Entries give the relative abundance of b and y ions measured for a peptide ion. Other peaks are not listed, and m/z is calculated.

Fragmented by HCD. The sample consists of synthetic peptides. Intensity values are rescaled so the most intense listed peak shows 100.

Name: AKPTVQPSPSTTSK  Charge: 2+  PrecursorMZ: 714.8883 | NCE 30
  615.322,100% = y12++
  804.410,45% = y8
  1229.637,44% = y12
  200.139,18% = b2
  620.325,13% = y6
  932.468,9% = y9
  625.367,8% = b6
  1031.537,8% = y10
  1132.584,7% = y11
  497.308,5% = b5
  679.370,4% = y13++
  809.452,4% = b8
  1094.584,4% = b11
  335.193,3% = y3

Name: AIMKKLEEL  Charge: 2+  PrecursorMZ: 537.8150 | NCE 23
  890.502,100% = y7
  445.754,85% = y7++
  185.128,58% = b2
  472.268,45% = b8++
  814.486,25% = b7
  502.296,22% = y8++
  631.366,17% = y5
  261.145,14% = y2
  132.102,11% = y1
  685.443,10% = b6
  943.528,8% = b8
  316.169,5% = b3
  407.746,5% = b7++
  572.359,5% = b5

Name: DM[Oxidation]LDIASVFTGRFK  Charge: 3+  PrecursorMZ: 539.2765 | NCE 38
  755.420,100% = y6
  263.070,97% = b2
  608.352,92% = y5
  507.304,49% = y4
  941.520,33% = y8
  378.214,32% = y6++
  491.181,30% = b4
  1012.557,25% = y9
  854.488,19% = y7
  376.154,15% = b3
  304.679,14% = y5++
  506.782,14% = y9++
  471.264,10% = y8++
  604.265,9% = b5
  254.156,8% = y4++
  294.181,7% = y2
  620.838,7% = y11++
  147.113,6% = y1
  427.748,6% = y7++
  563.324,5% = y10++
  675.302,4% = b6
  450.282,3% = y3
  677.380,3% = y12++
  762.334,2% = b7
  1125.641,2% = y10
  1240.668,2% = y11

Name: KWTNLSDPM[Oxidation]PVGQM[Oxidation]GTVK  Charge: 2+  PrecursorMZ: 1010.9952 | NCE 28
  845.415,100% = b7
  1176.575,69% = y11
  932.487,27% = y9
  736.366,21% = y7
  643.356,15% = b5
  1089.503,12% = b9
  1378.634,12% = y13
  404.250,10% = y4
  730.388,10% = b6
  315.182,8% = b2
  416.229,8% = b3
  1285.625,8% = b11
  1291.602,8% = y12
  551.286,6% = y5
  1706.809,6% = y16
  147.113,4% = y1
  246.181,4% = y2
  1491.718,4% = y14
  530.272,2% = b4
  679.344,2% = y6
  1605.761,2% = y15

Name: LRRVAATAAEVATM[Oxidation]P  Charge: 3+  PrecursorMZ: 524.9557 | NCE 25
  729.398,100% = b14++
  605.357,59% = b12++
  116.071,54% = y1
  655.881,46% = b13++
  569.838,31% = b11++
  520.304,25% = b10++
  730.388,25% = y14++
  263.106,13% = y2
  364.154,5% = y3
  455.783,1% = b9++